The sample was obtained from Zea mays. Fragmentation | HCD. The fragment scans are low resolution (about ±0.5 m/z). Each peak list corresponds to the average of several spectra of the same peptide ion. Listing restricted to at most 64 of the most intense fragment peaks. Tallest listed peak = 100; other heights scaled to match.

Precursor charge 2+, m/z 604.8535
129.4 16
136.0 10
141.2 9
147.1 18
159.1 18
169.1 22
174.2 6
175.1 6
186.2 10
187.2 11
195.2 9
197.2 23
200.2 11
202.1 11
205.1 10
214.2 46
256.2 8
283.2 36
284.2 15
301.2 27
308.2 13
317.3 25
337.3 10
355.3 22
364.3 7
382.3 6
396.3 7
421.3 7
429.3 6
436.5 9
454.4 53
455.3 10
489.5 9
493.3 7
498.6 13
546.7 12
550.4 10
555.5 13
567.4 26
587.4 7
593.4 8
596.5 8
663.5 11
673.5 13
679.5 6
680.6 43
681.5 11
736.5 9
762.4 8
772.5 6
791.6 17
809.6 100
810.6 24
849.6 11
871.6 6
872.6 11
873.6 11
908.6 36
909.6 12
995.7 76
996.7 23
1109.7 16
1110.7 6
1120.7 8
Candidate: VNSVELIHGIK
Posterior probability: 99%
Backbone bonds with an ion: 9 of 10; Residues the ladder does not order: G9-I10
Ion assignments:
809.6 → y7
995.7 → y9
454.4 → y4
214.2 → b2
680.6 → y6
908.6 → y8
283.2 → b3-H2O
301.2 → b3
567.4 → y5
317.3 → y3
810.6 → y7 13C
996.7 → y9 13C
197.2 → b2-NH3
147.1 → y1
791.6 → y7-H2O
1109.7 → y10
498.6 → y9^2
555.5 → y10^2
909.6 → y8 13C
663.5 → y6-NH3
681.5 → y6 13C
455.3 → y4 13C
186.2 → a2
396.3 → y7-H2O^2
1110.7 → y10 13C
382.3 → b4-H2O